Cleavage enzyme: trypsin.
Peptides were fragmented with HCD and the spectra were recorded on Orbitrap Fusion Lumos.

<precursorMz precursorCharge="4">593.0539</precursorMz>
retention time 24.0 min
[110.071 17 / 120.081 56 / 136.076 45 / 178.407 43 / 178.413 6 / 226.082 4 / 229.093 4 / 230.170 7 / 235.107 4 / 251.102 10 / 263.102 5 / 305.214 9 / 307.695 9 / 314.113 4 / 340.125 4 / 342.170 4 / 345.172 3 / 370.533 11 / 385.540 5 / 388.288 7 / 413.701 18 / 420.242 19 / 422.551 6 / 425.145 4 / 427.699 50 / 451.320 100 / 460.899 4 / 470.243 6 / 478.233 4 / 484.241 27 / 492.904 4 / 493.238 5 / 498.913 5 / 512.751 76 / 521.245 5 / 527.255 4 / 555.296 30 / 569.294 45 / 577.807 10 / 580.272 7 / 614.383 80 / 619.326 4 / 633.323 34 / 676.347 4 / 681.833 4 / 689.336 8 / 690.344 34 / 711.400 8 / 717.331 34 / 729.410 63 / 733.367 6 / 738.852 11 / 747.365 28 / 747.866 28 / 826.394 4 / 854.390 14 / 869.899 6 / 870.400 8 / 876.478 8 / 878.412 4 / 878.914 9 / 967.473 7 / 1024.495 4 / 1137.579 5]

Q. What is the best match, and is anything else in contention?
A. [TMTpro]-DC[Carbamidomethyl]HHLGIQNNFDYK[TMTpro]
Confidence: high, 99%

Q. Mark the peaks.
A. H immonium 110.071, F immonium 120.081, Y immonium 136.076, int. NN 229.093, int. FD-CO 235.107, int. FD 263.102, tag ion 305.214, y2++ 307.695, b6+++ 342.170, b1 420.242, b8+++ 422.551, b4++ 427.699, y1 451.320, b5++ 484.241, b6++ 512.751, b7++ 569.294, b2 580.272, y2 614.383, b8++ 633.323, b9-NH3++ 681.833, a3 689.336, b9++ 690.344, y3-H2O 711.400, b3 717.331, y3 729.410, b10-NH3++ 738.852, b10++ 747.365, b10++ M+1 747.866, a4 826.394, b4 854.390, b12-NH3++ 869.899, b12-NH3++ M+1 870.400, y4 876.478, b12++ 878.412, b12++ M+1 878.914, b5 967.473, b6 1024.495, b7 1137.579

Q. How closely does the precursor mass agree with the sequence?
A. We calculate m/z 593.0543, so the error is -0.6 ppm.

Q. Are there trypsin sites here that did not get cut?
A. The peptide contains none.

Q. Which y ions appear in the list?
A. y1, y2, y3 and y4.

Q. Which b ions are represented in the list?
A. b1, b2, b3, b4, b5, b6, b7, b8, b9, b10 and b12.